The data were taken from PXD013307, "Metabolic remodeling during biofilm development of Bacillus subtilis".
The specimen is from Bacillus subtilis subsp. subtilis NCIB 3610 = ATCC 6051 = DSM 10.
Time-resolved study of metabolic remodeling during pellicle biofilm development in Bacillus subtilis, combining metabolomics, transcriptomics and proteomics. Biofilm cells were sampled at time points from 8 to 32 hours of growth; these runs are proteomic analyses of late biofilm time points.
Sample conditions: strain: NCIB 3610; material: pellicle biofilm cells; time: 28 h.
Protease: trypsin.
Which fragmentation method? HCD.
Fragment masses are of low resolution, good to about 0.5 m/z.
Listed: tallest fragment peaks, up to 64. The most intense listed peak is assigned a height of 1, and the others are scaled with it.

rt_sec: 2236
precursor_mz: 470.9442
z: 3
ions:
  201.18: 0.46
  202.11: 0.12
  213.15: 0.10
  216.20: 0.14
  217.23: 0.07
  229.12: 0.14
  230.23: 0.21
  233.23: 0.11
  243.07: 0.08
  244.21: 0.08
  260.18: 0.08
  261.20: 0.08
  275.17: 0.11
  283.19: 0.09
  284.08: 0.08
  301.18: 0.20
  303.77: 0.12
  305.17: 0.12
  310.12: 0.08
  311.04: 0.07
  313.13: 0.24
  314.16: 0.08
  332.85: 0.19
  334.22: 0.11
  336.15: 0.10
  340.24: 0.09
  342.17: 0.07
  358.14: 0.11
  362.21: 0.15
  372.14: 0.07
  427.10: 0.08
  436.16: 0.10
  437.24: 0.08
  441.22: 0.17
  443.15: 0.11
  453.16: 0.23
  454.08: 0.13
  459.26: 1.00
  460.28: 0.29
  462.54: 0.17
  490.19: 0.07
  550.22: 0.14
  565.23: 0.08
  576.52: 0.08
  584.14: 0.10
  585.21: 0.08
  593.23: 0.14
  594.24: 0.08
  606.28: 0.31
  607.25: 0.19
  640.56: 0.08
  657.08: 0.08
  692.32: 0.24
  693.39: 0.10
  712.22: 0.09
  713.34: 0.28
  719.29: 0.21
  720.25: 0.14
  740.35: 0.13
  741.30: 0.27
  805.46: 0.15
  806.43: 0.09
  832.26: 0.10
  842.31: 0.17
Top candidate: MKYGIVLFPSKK (prob. 99%)
Mods: none | Calculated monoisotopic mass: 1409.8105 Da | Backbone bonds with an ion: 8 of 11 | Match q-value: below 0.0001 | Protein's organism: Bacillus subtilis | Neutral mass: 1409.811 Da
Assigned peaks: 230.23 -> y4(2+), 243.07 -> b2-NH3, 260.18 -> b2, 275.17 -> y2, 303.77 -> y5(2+), 362.21 -> y3, 441.22 -> y4-H2O, 459.26 -> y4, 460.28 -> y4+i, 565.23 -> a5, 576.52 -> y10(2+), 593.23 -> b5, 606.28 -> y5, 640.56 -> y11(2+), 692.32 -> b6, 693.39 -> b6+i, 805.46 -> b7, 806.43 -> b7+i